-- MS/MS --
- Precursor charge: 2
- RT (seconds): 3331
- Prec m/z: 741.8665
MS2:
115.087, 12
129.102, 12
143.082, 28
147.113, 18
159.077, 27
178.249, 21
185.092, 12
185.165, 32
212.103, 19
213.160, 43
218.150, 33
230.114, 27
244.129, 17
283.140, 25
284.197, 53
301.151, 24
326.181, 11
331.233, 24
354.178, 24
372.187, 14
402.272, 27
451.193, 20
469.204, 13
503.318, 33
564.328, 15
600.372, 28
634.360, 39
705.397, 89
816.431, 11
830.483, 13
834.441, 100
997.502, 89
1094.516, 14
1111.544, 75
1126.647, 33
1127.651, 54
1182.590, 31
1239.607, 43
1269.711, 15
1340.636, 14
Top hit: AATGANYEAMTALAK 99%
Matched intensity: 70%; Bonds covered: 13 of 14; Protein: Corrinoid/iron-sulfur protein large subunit (acsC, Q07340); Position in protein: 184-198; Protein's organism: Moorella thermoacetica; Measured neutral mass: 1481.718 Da; Specificity: one end was not made by the enzyme
Peaks accounted for: 834.44 -> y(8) | 997.50 -> y(9) | 705.40 -> y(7) | 1111.54 -> y(10) | 1239.61 -> y(12) | 634.36 -> y(6) | 503.32 -> y(5) | 218.15 -> y(2) | 1182.59 -> y(11) | 143.08 -> b(2) | 402.27 -> y(4) | 159.08 -> int(TG) | 230.11 -> int(ATG) | 283.14 -> b(4)-H2O | 301.15 -> b(4) | 354.18 -> b(5)-H2O | 331.23 -> y(3) | 212.10 -> int(ATG-H2O) | 147.11 -> y(1) | 244.13 -> b(3) | 1094.52 -> y(10)-NH3 | 372.19 -> b(5) | 469.20 -> b(6)-NH3 | 129.10 -> y(1)-H2O | 115.09 -> a(2) | 816.43 -> y(8)-H2O

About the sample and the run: The sample was obtained from Moorella thermoacetica ATCC 39073. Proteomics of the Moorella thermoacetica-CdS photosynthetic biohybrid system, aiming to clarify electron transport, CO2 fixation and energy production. The sample: strain: ATCC 39073. The protease here was trypsin. Peptides were fragmented with HCD and the spectra were recorded on Orbitrap Fusion Lumos.